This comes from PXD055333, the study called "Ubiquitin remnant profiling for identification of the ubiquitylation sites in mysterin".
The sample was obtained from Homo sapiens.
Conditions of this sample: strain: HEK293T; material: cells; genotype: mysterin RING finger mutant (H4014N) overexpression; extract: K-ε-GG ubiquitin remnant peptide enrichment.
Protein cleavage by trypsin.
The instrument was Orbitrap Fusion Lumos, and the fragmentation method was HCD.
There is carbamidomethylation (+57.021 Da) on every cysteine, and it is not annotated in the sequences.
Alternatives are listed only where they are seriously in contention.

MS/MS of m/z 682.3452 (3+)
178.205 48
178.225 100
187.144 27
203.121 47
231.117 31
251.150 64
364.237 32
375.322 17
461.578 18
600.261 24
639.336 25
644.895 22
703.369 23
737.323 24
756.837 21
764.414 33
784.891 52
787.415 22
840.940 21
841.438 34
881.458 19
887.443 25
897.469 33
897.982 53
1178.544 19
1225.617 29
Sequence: VMLESFIDTQK(gg)FSVMR (prob. 90%)
PTMs: a diglycine remnant of ubiquitin on K11
Formula: C90H145N23O27S2
Monoisotopic mass: 2044.0122 Da
Precursor error: +0.8 ppm
Matched intensity: 18%
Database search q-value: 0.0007
Protein's organism: Homo sapiens
Neutral mass: 2044.014 Da
Interpreted peaks: 203.121 [y3 2+ +VMR], 639.336 [y5 +FS], 881.458 [y6 +K(gg)], 1225.617 [y9 +DTQ], 231.117 [b2 +VM]